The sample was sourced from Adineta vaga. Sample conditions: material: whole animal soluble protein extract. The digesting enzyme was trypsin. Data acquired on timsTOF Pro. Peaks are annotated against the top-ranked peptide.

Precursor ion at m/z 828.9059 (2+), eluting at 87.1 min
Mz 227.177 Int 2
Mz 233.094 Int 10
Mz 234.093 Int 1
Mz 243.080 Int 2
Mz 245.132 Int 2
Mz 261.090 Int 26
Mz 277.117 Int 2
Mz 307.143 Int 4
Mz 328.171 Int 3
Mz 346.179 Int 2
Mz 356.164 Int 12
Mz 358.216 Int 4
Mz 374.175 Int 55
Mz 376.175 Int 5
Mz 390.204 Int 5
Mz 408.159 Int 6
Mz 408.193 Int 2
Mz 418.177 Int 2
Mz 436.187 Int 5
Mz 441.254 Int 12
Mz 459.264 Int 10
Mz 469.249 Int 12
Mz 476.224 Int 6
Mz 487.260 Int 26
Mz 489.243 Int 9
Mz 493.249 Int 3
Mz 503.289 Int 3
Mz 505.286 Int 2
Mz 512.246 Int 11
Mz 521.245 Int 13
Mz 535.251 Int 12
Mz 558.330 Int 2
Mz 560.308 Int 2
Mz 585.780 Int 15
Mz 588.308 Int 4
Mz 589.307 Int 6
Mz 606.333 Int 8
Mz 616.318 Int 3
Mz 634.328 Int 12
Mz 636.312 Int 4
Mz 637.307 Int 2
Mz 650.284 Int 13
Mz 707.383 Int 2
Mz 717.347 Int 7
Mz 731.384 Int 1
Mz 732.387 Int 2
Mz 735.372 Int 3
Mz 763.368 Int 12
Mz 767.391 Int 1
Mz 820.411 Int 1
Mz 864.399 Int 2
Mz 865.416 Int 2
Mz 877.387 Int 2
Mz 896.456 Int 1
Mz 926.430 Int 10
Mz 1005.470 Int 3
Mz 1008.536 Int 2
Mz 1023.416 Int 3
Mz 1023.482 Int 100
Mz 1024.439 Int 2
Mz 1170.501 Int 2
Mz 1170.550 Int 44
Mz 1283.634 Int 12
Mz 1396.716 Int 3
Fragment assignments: nothing assigned
Interpretation: unknown